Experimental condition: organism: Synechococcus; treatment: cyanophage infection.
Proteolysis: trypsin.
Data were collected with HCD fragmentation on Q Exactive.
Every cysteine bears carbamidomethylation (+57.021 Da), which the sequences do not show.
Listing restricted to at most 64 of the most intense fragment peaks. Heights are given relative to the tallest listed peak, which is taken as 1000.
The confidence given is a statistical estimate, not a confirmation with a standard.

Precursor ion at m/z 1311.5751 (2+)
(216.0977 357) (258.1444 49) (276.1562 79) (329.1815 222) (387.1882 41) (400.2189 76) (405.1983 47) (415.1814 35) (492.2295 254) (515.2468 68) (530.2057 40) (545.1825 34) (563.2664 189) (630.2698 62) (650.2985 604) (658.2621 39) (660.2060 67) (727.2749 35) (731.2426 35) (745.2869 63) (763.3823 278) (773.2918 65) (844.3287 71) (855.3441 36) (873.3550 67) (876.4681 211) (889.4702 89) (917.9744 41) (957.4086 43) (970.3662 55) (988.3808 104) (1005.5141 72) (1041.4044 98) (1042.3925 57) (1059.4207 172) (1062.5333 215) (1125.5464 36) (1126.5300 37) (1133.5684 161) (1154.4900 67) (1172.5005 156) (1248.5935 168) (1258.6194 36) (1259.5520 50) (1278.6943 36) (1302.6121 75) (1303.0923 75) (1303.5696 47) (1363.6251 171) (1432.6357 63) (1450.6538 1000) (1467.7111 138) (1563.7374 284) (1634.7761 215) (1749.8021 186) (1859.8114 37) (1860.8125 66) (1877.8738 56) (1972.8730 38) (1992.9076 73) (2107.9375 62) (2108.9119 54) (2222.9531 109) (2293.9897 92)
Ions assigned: 276.16 is y2+ +EK, 405.20 is y3+ +E, 492.23 is y4+ +S, 563.27 is y5+ +A, 650.30 is y6+ +S, 763.38 is y7+ +L, 876.47 is y8+ +L, 1005.51 is y9+ +E, 1062.53 is y10+ +G, 1133.57 is y11+ +A, 1248.59 is y12+ +D, 1363.63 is y13+ +D, 1450.65 is y14+ +S, 1563.74 is y15+ +I, 1634.78 is y16+ +A, 1749.80 is y17+ +D, 1877.87 is y18+ +Q, 1992.91 is y19+ +D, 2107.94 is y20+ +D, 2222.95 is y21+ +D, 2293.99 is y22+ +A, 216.10 is b2+ +SQ, 329.18 is b3+ +I, 400.22 is b4+ +A, 515.25 is b5+ +D, 630.27 is b6+ +D, 873.36 is b8+ +DQ, 988.38 is b9+ +D, 1059.42 is b10+ +A, 1172.50 is b11+ +I, 1259.55 is b12+ +S, 1972.87 is b19+, 258.14 is y2-H2O+, 387.19 is y3-H2O+, 1432.64 is y14-H2O+, 1860.81 is y18-NH3+, 855.34 is b8-H2O+, 970.37 is b9-H2O+, 1041.40 is b10-H2O+, 1042.39 is b10-NH3+, 1154.49 is b11-H2O+, 415.18 is int IADD
Possible peptides:
* SQIADDDQDAISDDAGELLSASEEK (99%)
Modified residues: none
Chemical formula: C105H168N28O50
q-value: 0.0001
Order taken from the database: S1-Q2, E24-K25